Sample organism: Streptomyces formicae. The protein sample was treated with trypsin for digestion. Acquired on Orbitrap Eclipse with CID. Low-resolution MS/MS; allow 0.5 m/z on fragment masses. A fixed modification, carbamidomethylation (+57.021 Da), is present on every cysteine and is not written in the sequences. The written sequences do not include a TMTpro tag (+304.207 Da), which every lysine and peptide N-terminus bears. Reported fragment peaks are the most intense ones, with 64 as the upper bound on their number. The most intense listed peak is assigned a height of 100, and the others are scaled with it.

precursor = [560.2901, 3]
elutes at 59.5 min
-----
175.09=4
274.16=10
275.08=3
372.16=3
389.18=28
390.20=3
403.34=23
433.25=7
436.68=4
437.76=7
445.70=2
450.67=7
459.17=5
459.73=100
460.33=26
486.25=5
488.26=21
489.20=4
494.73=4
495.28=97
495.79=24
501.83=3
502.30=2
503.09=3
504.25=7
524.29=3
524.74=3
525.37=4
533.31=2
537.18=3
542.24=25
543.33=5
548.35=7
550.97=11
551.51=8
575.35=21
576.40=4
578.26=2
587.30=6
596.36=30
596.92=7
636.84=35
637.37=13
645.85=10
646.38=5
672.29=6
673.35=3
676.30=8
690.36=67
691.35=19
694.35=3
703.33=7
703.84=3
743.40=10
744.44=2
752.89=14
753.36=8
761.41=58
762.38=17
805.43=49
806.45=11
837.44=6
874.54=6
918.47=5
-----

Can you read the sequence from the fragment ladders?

The neutral mass is 1677.848 Da for the 3+ precursor at m/z 560.2901.

Starting from water plus a proton (19.018), the y series reads from the C-terminus:
y1 175.09: +156.07 = R
y2 274.16: +99.07 = V
y3 389.18: +115.02 = D
y4 488.26: +99.08 = V
y5 575.35: +87.09 = S
y6 690.36: +115.01 = D
y7 761.41: +71.05 = A
y8 874.54: +113.13 = L/I
Interval from the last y ion to the full peptide (MH+): 804.32 = an unresolved gap

Take a proton (1.007) as the start and read the b series from the N-terminus:
b1 433.25: +432.24 = Q with the terminal +304.21
b2 504.25: +71.00 = A
b4 676.30: +172.05 = perhaps A + T, or D + G (order unknown)
b5 805.43: +129.13 = E
b6 918.47: +113.04 = L/I

From these steps alone: QA[172.05]ELADSVDVR. Any L could be I.

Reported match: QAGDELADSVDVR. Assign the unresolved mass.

GD accounts for the 172.05 gap (calc. 172.048).
Whole peptide: calculated 1677.849 Da, measured 1677.848.

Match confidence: 99%
Peak annotations: 459.73 b6 2+, 495.28 b7 2+, 690.36 y6, 761.41 y7, 805.43 b5, 636.84 b10-H2O 2+, 596.36 b9 2+, 389.18 y3, 403.34 b5 2+, 575.35 y5, 488.26 y4, 691.35 y6 isotope, 762.38 y7 isotope, 752.89 b12 2+, 550.97 y10-H2O 2+, 806.45 b5 isotope, 274.16 y2, 645.85 b10 2+, 743.40 y7-H2O, 676.30 b4, 703.33 b11 2+, 433.25 b1, 504.25 b2, 437.76 y8 2+, 874.54 y8, 918.47 b6, 175.09 y1, 489.20 y4 isotope, 576.40 y5 isotope, 390.20 y3 isotope, 502.30 y9 2+, 533.31 a3, 744.44 y7-H2O isotope